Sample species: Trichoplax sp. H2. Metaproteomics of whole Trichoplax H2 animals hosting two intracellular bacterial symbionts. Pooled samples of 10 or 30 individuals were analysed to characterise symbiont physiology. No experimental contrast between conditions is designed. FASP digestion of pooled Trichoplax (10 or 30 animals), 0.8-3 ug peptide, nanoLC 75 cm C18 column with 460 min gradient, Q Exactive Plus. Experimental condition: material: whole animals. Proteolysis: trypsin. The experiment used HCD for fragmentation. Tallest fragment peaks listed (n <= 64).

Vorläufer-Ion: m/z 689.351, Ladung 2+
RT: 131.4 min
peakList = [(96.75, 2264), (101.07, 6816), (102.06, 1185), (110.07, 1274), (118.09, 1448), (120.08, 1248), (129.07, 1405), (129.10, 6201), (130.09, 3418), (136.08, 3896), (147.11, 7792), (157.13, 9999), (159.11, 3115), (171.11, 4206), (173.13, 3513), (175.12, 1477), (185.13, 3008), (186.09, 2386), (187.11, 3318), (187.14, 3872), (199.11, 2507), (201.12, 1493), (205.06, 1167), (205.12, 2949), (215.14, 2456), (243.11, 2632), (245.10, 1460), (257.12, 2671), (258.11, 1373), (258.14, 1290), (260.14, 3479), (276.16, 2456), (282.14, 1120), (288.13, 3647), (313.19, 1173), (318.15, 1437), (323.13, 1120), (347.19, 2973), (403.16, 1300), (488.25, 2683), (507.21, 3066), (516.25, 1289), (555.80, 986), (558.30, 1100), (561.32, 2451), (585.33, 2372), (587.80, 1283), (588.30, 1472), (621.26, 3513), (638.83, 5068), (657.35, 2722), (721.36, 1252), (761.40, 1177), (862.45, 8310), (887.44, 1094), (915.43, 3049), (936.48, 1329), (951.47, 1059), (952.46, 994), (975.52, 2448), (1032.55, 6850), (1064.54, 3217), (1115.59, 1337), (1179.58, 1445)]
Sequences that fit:
1) TPM(ox)GITAETLAEK [99%]
Modifications: oxidation on M3 | Formula: C58H100N14O22S | Calculated monoisotopic mass: 1376.6857 Da | Matched intensity: 39% | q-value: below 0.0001 | Protein match: 3-ketoacyl-CoA thiolase, mitochondrial (TRIADDRAFT_19473, B3RLS6) | Stretches of unproven order: A7-E8, T9-L10
Marked peaks:
immonium E	102.06
y1-H2O+	129.10
y1-NH3+	130.09
y1+	147.11
a2+	171.11
b2+	199.11
y2-H2O+	258.14
y2+	276.16
b3-CH4SO+	282.14
a3+	318.15
y3+	347.19
b4+	403.16
a5+	488.25
b5+	516.25
y5+	561.32
y12++	638.83
precursor-CH4SO++	657.35
y7+	761.40
y8+	862.45
y10+	1032.55
y11-CH4SO+	1115.59